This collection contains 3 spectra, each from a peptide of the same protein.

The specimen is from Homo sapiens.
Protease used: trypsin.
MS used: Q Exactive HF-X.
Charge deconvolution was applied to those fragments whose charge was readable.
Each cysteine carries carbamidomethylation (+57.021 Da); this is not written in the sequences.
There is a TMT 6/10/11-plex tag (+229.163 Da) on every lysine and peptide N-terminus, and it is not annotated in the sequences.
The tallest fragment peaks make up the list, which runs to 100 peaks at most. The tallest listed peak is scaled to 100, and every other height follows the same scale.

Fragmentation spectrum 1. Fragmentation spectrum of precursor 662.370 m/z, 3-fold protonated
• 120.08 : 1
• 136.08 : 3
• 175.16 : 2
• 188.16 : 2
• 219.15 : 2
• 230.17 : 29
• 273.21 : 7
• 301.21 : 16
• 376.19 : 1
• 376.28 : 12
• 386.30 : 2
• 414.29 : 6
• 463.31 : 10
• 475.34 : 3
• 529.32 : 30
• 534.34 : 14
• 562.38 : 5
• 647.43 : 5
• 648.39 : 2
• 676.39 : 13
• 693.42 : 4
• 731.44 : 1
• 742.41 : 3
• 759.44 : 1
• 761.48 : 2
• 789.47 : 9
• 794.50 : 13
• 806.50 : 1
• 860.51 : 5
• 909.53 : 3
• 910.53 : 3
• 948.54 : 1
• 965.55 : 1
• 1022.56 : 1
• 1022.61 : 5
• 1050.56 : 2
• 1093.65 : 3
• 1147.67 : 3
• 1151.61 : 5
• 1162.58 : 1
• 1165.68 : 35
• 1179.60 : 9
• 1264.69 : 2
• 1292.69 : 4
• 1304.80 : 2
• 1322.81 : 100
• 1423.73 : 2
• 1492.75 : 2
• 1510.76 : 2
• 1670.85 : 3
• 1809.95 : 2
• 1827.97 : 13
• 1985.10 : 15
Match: MLREYQELMSVK
Reliability: 99%
Peak assignments: y1 +K (376.28), y2 +V (475.34), y3 +S (562.38), y4 +M (693.42), y5 +L (806.50), b4 (759.44), b6 +YQ (1050.56), b7 +E (1179.60), b8 +L (1292.69), b9 +M (1423.73), b10 +S (1510.76), y4-NH3 (676.39), y5-NH3 (789.47), b4-NH3 (742.41), b7-NH3 (1162.58), b10-H2O (1492.75), a4 (731.44), a6 (1022.56), a7 (1151.61), a8 (1264.69), precursor (1985.10), immonium Y (136.08), cleaved tag (230.17)

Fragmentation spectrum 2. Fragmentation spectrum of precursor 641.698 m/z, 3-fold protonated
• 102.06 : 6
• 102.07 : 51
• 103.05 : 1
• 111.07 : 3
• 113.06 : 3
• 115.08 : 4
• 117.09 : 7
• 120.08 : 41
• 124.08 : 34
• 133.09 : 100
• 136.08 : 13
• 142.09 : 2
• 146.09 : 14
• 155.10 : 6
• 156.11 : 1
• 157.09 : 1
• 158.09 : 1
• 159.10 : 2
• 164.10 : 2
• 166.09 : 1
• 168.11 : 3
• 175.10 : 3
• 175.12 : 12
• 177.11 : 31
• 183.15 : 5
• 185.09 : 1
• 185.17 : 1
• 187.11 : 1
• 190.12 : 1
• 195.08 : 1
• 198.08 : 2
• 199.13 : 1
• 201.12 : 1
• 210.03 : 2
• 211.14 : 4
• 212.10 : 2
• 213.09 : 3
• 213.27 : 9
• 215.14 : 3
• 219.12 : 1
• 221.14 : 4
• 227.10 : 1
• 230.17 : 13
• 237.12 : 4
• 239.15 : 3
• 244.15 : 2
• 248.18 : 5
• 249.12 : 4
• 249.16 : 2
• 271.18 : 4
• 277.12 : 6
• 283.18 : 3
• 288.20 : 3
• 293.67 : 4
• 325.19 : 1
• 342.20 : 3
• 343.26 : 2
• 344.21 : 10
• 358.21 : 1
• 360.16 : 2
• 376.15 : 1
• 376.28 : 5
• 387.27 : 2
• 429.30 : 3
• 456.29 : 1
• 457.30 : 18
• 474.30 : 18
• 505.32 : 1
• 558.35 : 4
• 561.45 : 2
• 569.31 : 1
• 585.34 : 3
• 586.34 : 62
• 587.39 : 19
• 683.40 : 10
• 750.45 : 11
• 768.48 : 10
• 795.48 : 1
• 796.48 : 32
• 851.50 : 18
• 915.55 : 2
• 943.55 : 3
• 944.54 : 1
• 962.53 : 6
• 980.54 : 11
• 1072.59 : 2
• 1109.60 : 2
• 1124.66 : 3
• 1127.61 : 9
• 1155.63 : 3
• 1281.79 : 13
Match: NLEPLFETYLSVLR
Reliability: 99%
Peak assignments: y1 +R (175.12), y2 +L (288.20), y3 +V (387.27), y4 +S (474.30), y5 +L (587.39), y6 +Y (750.45), y7 +T (851.50), y8 +E (980.54), y9 +F (1127.61), b1 +N (344.21), b2 +L (457.30), b3 +E (586.34), b4 +P (683.40), b5 +L (796.48), b6 +F (943.55), b7 +E (1072.59), y1-NH3 (158.09), y2-NH3 (271.18), y4-H2O (456.29), y8-H2O (962.53), y9-H2O (1109.60), b3-NH3 (569.31), b8-H2O (1155.63), a2 (429.30), a3 (558.35), a5 (768.48), a6 (915.55), PL-CO internal (183.15), SV internal (187.11), LS internal (201.12), PL internal (211.14), EP internal (227.10), FE-CO internal (249.12), FE internal (277.12), PLF internal (358.21), immonium E (102.06), immonium F (120.08), immonium Y (136.08), cleaved tag (230.17)

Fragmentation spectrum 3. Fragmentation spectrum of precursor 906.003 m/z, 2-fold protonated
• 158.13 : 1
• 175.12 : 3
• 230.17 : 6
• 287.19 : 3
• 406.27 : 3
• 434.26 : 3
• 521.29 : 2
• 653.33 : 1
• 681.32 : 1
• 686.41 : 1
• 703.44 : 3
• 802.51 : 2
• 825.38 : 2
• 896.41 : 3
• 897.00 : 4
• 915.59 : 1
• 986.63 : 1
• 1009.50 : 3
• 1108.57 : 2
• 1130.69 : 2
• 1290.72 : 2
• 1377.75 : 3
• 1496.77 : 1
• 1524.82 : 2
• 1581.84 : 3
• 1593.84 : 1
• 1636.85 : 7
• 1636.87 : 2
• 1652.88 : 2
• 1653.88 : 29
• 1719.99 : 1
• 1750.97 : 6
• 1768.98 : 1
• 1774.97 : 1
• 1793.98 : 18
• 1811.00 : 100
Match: GFSCGSAIVGGGKR
Reliability: 99%
Peak assignments: y1 +R (175.12), y5 (703.44), y6 +V (802.51), y7 +I (915.59), y8 +A (986.63), y10 +GS (1130.69), y11 +C (1290.72), y12 +S (1377.75), y13 +F (1524.82), b1 +G (287.19), b2 +F (434.26), b3 +S (521.29), b4 +C (681.32), b6 +GS (825.38), b7 +A (896.41), b8 +I (1009.50), b9 +V (1108.57), y5-NH3 (686.41), a2 (406.27), a4 (653.33), precursor-H2O²⁺ (897.00), precursor (1811.00), cleaved tag (230.17)

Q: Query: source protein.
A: Keratin, type II cytoskeletal 4 (KRT4, P19013).

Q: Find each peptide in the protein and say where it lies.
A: GFSCGSAIVGGGKR (14-27), NLEPLFETYLSVLR (183-196), MLREYQELMSVK (418-429).

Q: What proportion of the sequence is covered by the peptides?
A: They cover 40 of 520 residues (8%).